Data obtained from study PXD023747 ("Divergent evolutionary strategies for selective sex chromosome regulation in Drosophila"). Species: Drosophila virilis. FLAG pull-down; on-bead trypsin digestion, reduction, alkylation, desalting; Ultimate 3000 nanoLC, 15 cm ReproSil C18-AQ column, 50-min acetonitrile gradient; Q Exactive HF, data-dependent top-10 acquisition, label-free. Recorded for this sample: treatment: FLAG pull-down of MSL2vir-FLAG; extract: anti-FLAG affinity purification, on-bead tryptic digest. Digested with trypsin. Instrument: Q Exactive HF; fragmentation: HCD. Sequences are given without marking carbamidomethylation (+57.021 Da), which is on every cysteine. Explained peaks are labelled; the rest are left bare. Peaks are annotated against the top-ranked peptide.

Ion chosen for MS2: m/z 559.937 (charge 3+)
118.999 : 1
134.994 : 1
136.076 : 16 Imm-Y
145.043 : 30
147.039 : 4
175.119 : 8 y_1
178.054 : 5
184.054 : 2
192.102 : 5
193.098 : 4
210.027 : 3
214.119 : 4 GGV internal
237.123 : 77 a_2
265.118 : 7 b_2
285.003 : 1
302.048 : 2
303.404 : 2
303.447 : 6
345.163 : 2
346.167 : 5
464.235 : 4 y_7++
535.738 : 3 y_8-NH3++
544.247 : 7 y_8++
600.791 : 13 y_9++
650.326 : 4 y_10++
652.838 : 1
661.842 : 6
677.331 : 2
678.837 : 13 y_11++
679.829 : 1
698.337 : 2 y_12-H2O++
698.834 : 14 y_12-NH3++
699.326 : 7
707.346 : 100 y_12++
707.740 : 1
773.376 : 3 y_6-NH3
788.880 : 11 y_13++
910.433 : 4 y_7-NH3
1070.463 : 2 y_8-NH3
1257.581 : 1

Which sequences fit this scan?
1. TYGGVLCHGCLRER (confidence 99%)

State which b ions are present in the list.
b2.